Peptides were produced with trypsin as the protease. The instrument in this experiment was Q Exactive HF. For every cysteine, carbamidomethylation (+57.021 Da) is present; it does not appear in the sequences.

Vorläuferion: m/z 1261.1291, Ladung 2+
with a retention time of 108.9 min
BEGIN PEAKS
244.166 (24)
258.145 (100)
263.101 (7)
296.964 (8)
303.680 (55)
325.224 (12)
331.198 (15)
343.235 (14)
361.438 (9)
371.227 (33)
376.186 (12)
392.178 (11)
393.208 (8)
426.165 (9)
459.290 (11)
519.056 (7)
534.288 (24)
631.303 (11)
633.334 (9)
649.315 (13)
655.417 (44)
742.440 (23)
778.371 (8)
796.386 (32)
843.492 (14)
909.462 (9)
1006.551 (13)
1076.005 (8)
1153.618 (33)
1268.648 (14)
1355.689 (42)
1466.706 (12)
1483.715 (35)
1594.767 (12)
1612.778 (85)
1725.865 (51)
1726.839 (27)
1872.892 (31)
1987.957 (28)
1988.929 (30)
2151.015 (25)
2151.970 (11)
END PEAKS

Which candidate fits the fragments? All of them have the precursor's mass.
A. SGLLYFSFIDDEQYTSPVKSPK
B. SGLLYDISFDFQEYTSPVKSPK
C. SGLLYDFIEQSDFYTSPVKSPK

C, peptide SGLLYDFIEQSDFYTSPVKSPK. The counts of b and y ions that match are 13 for A, 14 for B and 22 for C.

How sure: secure, 99%
Annotation: 244.166 is y2, 331.198 is y3, 459.290 is y4, 655.417 is y6, 742.440 is y7, 843.492 is y8, 1006.551 is y9, 1153.618 is y10, 1268.648 is y11, 1355.689 is y12, 1483.715 is y13, 1612.778 is y14, 1725.865 is y15, 1987.957 is y17, 2151.015 is y18, 1076.005 is y18^2, 258.145 is b3, 371.227 is b4, 534.288 is b5, 649.315 is b6, 796.386 is b7, 909.462 is b8, 1466.706 is y13-17, 1594.767 is y14-18, 631.303 is b6-18, 778.371 is b7-18, 343.235 is a4, 263.101 is int. DF, 325.224 is int. PVK, 376.186 is int. DFI, 392.178 is int. LYD, 426.165 is int. YDF